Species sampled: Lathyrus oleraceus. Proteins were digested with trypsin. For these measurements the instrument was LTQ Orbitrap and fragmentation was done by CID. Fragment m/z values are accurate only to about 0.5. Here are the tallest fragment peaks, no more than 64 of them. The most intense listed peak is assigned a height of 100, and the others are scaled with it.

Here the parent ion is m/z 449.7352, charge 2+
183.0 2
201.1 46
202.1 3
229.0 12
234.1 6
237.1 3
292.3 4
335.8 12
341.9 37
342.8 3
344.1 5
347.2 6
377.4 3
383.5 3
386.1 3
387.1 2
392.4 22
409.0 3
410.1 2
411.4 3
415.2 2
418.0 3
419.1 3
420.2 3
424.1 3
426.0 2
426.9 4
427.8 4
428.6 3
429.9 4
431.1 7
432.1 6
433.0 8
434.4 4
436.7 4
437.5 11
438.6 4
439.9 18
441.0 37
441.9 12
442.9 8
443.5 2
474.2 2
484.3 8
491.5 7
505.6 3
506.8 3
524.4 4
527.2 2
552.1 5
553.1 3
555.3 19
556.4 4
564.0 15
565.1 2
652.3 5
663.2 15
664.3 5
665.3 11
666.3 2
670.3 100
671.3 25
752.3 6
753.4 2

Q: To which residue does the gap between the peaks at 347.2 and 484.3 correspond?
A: That is a gap of 137.1, so it matches histidine (H) (residue mass 137.1).

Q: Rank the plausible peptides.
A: {"DIDAHLSK": "firm"}

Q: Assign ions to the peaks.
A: 670.3 (y6) | 201.1 (a2) | 441.0 (prec-H2O 2+) | 671.3 (y6 13C) | 392.4 (y7 2+) | 555.3 (y5) | 335.8 (y6 2+) | 229.0 (b2) | 665.3 (b6) | 484.3 (y4) | 234.1 (y2) | 347.2 (y3) | 752.3 (b7) | 652.3 (y6-H2O) | 552.1 (b5) | 344.1 (b3) | 556.4 (y5 13C) | 415.2 (b4) | 666.3 (b6 13C) | 753.4 (b7 13C)

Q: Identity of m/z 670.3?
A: That's y6 at m/z 670.3, in other words the last 6 residues (DAHLSK), charge 1+.

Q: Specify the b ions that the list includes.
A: b2, b3, b4, b5, b6 and b7.

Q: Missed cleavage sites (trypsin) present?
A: It has none.